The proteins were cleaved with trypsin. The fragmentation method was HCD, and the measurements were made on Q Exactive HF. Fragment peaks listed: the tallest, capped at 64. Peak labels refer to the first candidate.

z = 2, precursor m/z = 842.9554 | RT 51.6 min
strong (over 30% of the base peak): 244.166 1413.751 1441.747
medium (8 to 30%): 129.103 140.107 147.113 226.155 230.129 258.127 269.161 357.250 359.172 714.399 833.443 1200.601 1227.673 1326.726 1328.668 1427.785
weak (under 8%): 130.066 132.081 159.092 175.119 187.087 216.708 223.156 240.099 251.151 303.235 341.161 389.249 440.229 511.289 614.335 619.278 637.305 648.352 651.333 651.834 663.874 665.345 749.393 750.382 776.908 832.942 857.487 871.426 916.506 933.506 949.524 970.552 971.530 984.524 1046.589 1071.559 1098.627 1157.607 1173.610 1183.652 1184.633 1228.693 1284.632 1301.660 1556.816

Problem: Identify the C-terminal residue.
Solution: K, lysine.

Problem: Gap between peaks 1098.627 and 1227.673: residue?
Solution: The spacing comes out at 129.046. That corresponds to glutamate (E), residue mass 129.043.

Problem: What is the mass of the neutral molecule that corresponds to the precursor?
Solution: 1683.896 Da. Working: subtract the proton mass 1.00728 from the m/z, then multiply by 2.

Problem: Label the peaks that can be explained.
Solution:
129.103,y1-H2O
147.113,y1
159.092,W immonium
226.155,y2-H2O
230.129,a2
244.166,y2
258.127,b2
341.161,b3-H2O
357.250,y3
359.172,b3
440.229,b4-H2O
614.335,y10 2+
663.874,y11 2+
714.399,y12 2+
857.487,y7
984.524,b8
1071.559,b9
1098.627,y9
1200.601,b10
1227.673,y10
1328.668,b11
1413.751,a12
1427.785,y12
1441.747,b12

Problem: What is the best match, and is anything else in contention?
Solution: AWTVEQLRSEQLPK
Probability: 99%

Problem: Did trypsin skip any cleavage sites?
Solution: Cleavage did not occur after R8; the total is 1.

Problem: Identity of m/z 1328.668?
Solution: m/z 1328.668 is identified as b11, representing the first 11 residues (AWTVEQLRSEQ), charge 1+.

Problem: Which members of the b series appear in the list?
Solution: b2, b3, b8, b9, b10, b11 and b12.

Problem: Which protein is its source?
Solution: Peptidyl-prolyl cis-trans isomerase FKBP3 (FKBP3, Q00688), residues 9 to 22.